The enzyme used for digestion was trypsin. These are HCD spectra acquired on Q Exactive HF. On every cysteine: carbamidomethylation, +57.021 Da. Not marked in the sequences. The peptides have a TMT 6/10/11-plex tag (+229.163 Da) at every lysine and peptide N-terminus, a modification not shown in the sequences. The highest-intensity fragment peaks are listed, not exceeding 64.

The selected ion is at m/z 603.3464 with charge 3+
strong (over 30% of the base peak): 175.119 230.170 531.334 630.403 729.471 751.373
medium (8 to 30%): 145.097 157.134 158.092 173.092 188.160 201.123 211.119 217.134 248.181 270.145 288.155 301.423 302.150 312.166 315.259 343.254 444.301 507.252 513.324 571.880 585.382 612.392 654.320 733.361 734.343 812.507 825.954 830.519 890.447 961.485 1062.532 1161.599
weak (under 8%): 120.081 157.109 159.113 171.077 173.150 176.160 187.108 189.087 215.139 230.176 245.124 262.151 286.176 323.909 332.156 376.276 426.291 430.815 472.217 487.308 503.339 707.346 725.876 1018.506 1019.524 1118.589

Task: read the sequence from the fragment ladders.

The precursor ion at m/z 603.3464 carries charge 3+, so its neutral mass is 1807.017 Da.

y ladder, read from the C-terminal end, beginning with water plus a proton (19.018):
y1 175.119: +156.101 = R
y2 262.151: +87.032 = S
y? 507.252: +245.101 = a gap that fits M + N (order open)
y? 654.320: +147.068 = F
y? 751.373: +97.053 = P
Final y -> MH+: 1056.65 = an unread stretch

b ladder from the N-terminus, baseline proton = 1.007:
b1 343.254: +342.247 = L/I with the terminal +229.16
b2 444.301: +101.047 = T
b3 531.334: +87.033 = S
b4 630.403: +99.069 = V
b5 729.471: +99.068 = V
b6 830.519: +101.048 = T

Given the precursor mass, the b ion at 830.519 and the y ion at 751.373 break bonds that are 227.14 apart: a gap that fits A + R, or L/I + N, or Q + V (order open)

Reading, N- to C-terminus: LTSVVT<gap 227.14>PF<gap 245.101>SR (unresolved stretches are given as masses). Mass does not tell L from I, so L stands for either.

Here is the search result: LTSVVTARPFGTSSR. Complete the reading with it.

227.14 = AR (calculated 227.138)
245.101 = GTS (calculated 245.101)
Its calculated mass is 1807.015 Da, and the precursor gives 1807.017.

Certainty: 99%
Labelled peaks:
- 120.08: immonium F
- 145.10: int TA-CO
- 157.11: y1-H2O
- 158.09: y1-NH3
- 159.11: int SV-CO
- 171.08: int TS-H2O
- 173.09: int TA
- 175.12: y1
- 187.11: int SV
- 189.09: int TS
- 201.12: int VT
- 230.17: intact tag
- 245.12: y2-NH3
- 262.15: y2
- 270.15: int TSV-H2O
- 286.18: int SVV
- 288.16: int TSV
- 302.15: int PFG
- 315.26: a1
- 332.16: y3-NH3
- 343.25: b1
- 426.29: b2-H2O
- 444.30: b2
- 503.34: a3
- 507.25: y5
- 513.32: b3-H2O
- 531.33: b3
- 612.39: b4-H2O
- 630.40: b4
- 654.32: y6
- 729.47: b5
- 733.36: y7-H2O
- 734.34: y7-NH3
- 751.37: y7
- 812.51: b6-H2O
- 830.52: b6
- 890.45: y8-NH3
- 961.49: y9-NH3
- 1062.53: y10-NH3
- 1161.60: y11-NH3